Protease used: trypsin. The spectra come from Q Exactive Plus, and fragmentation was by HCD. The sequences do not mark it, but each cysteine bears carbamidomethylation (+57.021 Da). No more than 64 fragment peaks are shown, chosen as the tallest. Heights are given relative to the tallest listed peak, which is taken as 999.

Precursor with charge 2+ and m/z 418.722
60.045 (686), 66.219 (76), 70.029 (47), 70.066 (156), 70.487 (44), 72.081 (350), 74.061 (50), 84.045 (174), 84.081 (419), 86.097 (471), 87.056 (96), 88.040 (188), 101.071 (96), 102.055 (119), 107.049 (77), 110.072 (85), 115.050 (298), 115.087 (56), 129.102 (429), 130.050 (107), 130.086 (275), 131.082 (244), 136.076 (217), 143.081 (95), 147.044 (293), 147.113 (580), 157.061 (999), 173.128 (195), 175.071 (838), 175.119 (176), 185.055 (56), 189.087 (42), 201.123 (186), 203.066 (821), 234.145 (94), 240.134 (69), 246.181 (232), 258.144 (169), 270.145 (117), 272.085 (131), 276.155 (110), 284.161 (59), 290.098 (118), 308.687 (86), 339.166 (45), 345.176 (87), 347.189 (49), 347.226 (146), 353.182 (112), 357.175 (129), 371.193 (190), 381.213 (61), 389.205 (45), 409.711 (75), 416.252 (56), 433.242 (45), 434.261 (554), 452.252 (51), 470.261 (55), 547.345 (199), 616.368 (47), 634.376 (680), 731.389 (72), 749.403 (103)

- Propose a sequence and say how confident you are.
  SDSLSTVK (prob. 99%)

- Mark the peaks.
  y1 147.113 | y2 246.181 | y3 347.226 | y4 434.261 | y5 547.345 | y6 634.376 | y7 749.403 | b2 203.066 | b3 290.098 | y1-18 129.102 | y1-17 130.086 | y4-18 416.252 | y6-18 616.368 | y6-18^2 308.687 | y7-18 731.389 | b2-18 185.055 | b3-18 272.085 | a1 60.045 | a2 175.071 | prec-18^2 409.711 | SL-28 internal 173.128 | ST internal 189.087 | SL internal 201.123 | SLST internal 389.205 | imm(V) 72.081 | imm(T) 74.061 | imm(K-17) 84.081 | imm(L/I) 86.097 | imm(D) 88.040

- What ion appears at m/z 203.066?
  Peak at m/z 203.066, assigned b2: the first 2 residues (SD), charge 1+.